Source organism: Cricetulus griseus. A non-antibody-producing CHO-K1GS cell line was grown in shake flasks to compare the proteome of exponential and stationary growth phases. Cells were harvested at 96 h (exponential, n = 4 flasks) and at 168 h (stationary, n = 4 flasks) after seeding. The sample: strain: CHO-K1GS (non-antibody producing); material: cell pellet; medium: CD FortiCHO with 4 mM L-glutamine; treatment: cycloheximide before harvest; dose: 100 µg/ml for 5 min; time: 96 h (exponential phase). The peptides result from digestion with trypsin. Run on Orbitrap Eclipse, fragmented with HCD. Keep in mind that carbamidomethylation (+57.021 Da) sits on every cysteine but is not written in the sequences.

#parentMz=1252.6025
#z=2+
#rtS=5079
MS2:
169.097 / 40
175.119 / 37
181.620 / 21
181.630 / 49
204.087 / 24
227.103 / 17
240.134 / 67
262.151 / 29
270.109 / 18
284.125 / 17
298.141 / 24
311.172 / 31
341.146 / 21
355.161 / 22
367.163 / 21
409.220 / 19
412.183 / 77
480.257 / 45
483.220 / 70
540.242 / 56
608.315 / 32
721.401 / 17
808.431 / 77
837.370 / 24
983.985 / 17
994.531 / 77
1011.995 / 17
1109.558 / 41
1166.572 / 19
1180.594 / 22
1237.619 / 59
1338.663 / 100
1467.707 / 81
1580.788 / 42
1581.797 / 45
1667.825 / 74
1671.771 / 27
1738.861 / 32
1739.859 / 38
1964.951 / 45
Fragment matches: 169.097 = int(PA), 175.119 = y(1), 227.103 = int(PE), 240.134 = int(PAA), 262.151 = y(2), 270.109 = b(3), 284.125 = int(DPA), 298.141 = int(PEA), 311.172 = int(PAAA), 341.146 = b(4), 355.161 = int(DPAA), 409.220 = y(3), 412.183 = b(5), 480.257 = y(4), 483.220 = b(6), 540.242 = b(7), 608.315 = y(5), 721.401 = y(6), 808.431 = y(7), 837.370 = b(10), 994.531 = y(9), 1109.558 = y(10), 1166.572 = y(24)^2+, 1180.594 = y(11), 1237.619 = y(12), 1338.663 = y(13), 1467.707 = y(14), 1580.788 = y(15), 1581.797 = y(15) isotope, 1667.825 = y(16), 1738.861 = y(17), 1739.859 = y(17) isotope, 1964.951 = y(19)
Candidates:
1) GDPAAAGPEASLETGADSVSLQAFSR | firm, 99%
Formula: C105H166N30O41
Monoisotopic mass: 2503.1827 Da
Precursor error: +3.1 ppm
Intensity explained: 89%
Observed mass: 2503.190 Da